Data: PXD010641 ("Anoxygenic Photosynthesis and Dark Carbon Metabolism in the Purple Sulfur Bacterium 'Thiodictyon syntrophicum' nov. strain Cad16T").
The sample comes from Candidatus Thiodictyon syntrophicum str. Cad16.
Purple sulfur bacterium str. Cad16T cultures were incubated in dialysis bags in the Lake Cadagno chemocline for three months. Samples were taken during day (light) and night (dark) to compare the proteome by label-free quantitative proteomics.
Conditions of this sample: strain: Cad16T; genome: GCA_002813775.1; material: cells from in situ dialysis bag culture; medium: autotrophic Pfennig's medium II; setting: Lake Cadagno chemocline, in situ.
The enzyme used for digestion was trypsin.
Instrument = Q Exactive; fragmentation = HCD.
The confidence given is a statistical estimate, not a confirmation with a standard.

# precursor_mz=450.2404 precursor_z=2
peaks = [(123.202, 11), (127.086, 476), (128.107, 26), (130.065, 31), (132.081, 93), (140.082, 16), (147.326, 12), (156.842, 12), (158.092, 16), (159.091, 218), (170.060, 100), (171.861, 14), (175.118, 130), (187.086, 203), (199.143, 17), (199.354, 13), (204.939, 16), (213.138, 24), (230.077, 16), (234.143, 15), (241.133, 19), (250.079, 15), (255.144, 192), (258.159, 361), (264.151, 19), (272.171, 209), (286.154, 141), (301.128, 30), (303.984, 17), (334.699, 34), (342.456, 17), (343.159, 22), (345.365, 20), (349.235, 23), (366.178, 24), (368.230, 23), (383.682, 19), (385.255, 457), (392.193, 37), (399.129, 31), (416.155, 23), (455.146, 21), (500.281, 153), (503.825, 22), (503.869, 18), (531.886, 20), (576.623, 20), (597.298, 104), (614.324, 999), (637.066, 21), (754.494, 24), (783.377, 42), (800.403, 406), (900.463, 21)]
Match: VWNDLPR
Match confidence: 99%
Close rivals: none
Formula: C41H62N12O11
Error: +0.2 ppm
Cleavages seen: 6 of 6
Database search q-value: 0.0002
Protein match: Pyruvate-flavodoxin oxidoreductase (THSYN_04340, A0A2K8U3Z8)
Protein positions: 530-536
Observed mass: 898.466 Da
Order taken from the database: none
Peak identities:
- y5, 614.324
- y3, 385.255
- y6, 800.403
- a2, 258.159
- immonium W, 159.091
- y2, 272.171
- y2-NH3, 255.144
- y4, 500.281
- b2, 286.154
- y1, 175.118
- y5-NH3, 597.298
- y6-NH3, 783.377
- y6-NH3++, 392.193
- internal WN, 301.128
- y3-NH3, 368.230
- internal WND, 416.155
- internal NDL, 343.159
- y1-NH3, 158.092
- internal ND, 230.077